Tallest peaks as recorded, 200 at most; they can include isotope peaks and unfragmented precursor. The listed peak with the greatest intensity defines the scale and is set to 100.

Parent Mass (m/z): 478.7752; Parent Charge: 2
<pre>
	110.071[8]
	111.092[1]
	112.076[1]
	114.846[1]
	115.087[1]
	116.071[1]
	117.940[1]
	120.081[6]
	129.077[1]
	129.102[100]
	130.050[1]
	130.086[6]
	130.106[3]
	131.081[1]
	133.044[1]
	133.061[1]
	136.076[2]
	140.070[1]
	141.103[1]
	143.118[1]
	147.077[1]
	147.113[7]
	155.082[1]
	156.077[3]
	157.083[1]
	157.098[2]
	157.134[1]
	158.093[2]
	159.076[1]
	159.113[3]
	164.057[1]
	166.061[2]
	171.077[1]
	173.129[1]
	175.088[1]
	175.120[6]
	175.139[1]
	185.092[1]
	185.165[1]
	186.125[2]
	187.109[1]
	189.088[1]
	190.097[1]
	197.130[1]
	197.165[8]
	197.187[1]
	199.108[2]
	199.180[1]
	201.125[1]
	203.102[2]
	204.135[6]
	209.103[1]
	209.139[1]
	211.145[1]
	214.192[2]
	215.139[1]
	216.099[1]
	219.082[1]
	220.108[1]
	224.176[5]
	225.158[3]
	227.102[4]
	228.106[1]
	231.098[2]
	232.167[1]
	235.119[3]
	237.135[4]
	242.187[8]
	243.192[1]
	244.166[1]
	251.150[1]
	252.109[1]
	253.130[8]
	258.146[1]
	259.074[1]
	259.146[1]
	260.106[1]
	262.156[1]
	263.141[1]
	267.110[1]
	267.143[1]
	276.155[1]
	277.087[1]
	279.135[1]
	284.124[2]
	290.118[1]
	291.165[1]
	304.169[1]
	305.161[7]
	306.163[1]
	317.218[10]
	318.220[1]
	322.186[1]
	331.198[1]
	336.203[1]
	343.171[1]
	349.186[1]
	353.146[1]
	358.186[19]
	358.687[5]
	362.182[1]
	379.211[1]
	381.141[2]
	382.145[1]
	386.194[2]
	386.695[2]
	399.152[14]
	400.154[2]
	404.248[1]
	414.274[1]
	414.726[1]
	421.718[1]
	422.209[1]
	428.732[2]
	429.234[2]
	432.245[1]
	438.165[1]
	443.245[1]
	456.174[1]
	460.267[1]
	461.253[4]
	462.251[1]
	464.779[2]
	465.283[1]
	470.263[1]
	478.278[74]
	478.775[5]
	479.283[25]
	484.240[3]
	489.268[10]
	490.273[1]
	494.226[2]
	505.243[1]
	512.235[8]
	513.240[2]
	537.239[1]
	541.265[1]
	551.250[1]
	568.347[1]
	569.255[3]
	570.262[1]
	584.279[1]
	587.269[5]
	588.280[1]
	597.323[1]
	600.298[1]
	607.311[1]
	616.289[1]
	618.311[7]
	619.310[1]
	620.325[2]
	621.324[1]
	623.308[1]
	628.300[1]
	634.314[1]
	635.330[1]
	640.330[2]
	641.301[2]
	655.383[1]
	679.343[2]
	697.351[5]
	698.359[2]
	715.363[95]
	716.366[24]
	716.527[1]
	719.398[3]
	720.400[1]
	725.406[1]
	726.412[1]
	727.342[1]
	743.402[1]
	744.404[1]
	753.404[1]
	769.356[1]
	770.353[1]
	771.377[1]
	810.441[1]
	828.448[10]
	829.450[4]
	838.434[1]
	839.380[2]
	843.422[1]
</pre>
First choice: KLPEGDLGK
Confidence: near certain
Mods: none; Error: +2.1 ppm; Matched intensity: 58%; Cleavages seen: 8 of 8; Protein: Eukaryotic translation initiation factor 5A-2 isoform X1 (eif5a2, A0AC58GMW1); Position in protein: 114-122; Termini: one end was not made by the enzyme; Order not fixed by the main ion series: none
Fragment matches: 129.102 = y1-H2O, 130.086 = y1-NH3, 130.106 = y1-H2O isotope, 147.113 = y1, 186.125 = y2-H2O, 187.109 = y2-NH3, 199.108 = internal PE-CO, 204.135 = y2, 211.145 = internal LP, 214.192 = a2, 224.176 = b2-H2O, 225.158 = b2-NH3, 227.102 = internal PE, 228.106 = internal PE isotope, 242.187 = b2, 243.192 = b2 isotope, 284.124 = internal PEG, 317.218 = y3, 318.220 = y3 isotope, 358.186 = y7++, 358.687 = y7++ isotope, 399.152 = internal PEGD, 400.154 = internal PEGD isotope, 414.726 = y8++, 432.245 = y4, 470.263 = parent-NH3++, 478.775 = parent++, 489.268 = y5, 490.273 = y5 isotope, 512.235 = internal PEGDL, 513.240 = internal PEGDL isotope, 569.255 = internal PEGDLG, 570.262 = internal PEGDLG isotope, 600.298 = y6-H2O, 618.311 = y6, 619.310 = y6 isotope, 623.308 = b6-NH3, 640.330 = b6, 697.351 = y7-H2O, 698.359 = y7-H2O isotope, 715.363 = y7, 716.366 = y7 isotope, 810.441 = b8, 828.448 = y8, 829.450 = y8 isotope

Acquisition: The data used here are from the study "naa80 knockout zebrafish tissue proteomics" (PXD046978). This sample is of Danio rerio origin. Sample conditions: material: gut; genotype: wild type. Digestion was done with trypsin. Acquisition details: instrument Orbitrap Exploris 480, fragmentation HCD.